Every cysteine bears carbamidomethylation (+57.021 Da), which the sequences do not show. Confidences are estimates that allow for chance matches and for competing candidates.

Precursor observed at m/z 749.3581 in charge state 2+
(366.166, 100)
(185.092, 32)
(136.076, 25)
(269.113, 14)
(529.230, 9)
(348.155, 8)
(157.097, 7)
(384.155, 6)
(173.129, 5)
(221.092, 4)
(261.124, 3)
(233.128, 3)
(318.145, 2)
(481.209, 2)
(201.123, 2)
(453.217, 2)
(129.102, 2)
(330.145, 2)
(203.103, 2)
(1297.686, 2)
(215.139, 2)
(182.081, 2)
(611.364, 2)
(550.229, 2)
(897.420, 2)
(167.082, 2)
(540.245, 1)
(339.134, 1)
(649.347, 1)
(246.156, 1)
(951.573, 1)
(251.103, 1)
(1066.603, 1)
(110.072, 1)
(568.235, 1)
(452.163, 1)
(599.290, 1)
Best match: ELADEDLLTHDAR [about even]
Precursor neutral mass: 1496.702 Da
Labelled peaks: 110.072 = H immonium | 215.139 = a(2) | 246.156 = y(2) | 481.209 = y(4)-NH3 | 599.290 = y(5)

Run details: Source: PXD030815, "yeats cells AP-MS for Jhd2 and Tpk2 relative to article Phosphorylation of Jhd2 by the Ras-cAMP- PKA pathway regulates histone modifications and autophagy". Taxonomy: Saccharomyces cerevisiae. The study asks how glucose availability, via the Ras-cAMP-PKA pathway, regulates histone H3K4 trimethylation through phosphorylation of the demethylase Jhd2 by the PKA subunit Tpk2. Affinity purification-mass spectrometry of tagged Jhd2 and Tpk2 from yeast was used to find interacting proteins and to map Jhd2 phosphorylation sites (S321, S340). Conditions of this sample: material: affinity-purified protein complexes from cell lysate; medium: YPD rich medium; time: grown to OD600 1.0; extract: anti-FLAG or IgG bead affinity purification, on-bead trypsin digest. Protein digestion was performed with trypsin. How were the spectra acquired? On Q Exactive HF, using HCD.